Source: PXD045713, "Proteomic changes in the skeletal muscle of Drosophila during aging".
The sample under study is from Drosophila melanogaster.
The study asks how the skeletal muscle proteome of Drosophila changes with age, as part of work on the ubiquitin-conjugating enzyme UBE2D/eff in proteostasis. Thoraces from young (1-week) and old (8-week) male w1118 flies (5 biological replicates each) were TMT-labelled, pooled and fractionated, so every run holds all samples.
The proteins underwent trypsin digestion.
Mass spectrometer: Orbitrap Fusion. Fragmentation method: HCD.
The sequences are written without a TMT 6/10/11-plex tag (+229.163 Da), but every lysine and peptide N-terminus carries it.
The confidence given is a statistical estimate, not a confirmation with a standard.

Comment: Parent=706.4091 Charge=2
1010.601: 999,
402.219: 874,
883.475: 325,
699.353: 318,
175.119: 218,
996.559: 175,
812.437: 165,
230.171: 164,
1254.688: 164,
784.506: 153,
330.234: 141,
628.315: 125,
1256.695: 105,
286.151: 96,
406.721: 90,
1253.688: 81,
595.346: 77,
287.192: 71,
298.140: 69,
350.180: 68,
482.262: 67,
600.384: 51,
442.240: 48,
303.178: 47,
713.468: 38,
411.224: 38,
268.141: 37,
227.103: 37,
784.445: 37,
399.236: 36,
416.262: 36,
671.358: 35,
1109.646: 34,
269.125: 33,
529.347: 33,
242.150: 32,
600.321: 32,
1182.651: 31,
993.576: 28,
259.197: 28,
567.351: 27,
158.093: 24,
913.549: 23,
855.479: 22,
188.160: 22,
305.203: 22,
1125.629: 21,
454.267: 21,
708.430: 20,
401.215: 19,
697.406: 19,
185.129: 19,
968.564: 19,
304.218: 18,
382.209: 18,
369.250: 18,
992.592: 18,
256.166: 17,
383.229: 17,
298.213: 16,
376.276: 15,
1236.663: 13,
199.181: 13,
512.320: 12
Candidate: GDPEALALIQR
Est. probability: 99%
Competing matches: nothing close
Modified residues: only the fixed ones
Molecular formula: C59[13C]4H107N16[15N]O19
Monoisotopic mass: 1410.8034 Da
Precursor mass error: +0.2 ppm
Cleavages seen: 10 of 10
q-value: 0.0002
From protein: Vacuolar protein sorting-associated protein 29 (Vps29, Q9VPX5)
Protein positions: 94-104
Taxon: Drosophila melanogaster
Neutral mass: 1410.804 Da
Assigned peaks: y1-NH3 = 158.09, y1 = 175.12, int AL = 185.13, int PE = 227.10, cleaved tag = 230.17, int IQ = 242.15, int ALA = 256.17, a1 = 259.20, y2-NH3 = 286.15, b1 = 287.19, int PEA = 298.14, int LAL = 298.21, y2 = 303.18, int ALAL = 369.25, y3-NH3 = 399.24, b2 = 402.22, int PEAL = 411.22, y3 = 416.26, int PEALA = 482.26, y4-NH3 = 512.32, y4 = 529.35, int PEALAL = 595.35, a4 = 600.32, y5 = 600.38, b4 = 628.32, a5 = 671.36, precursor-H2O^2 = 697.41, b5 = 699.35, y6 = 713.47, a6 = 784.45, y7 = 784.51, b6 = 812.44, a7 = 855.48, b7 = 883.48, y8 = 913.55, a8 = 968.56, y9-H2O = 992.59, y9-NH3 = 993.58, b8 = 996.56, y9 = 1010.60, b9 = 1109.65, y10 = 1125.63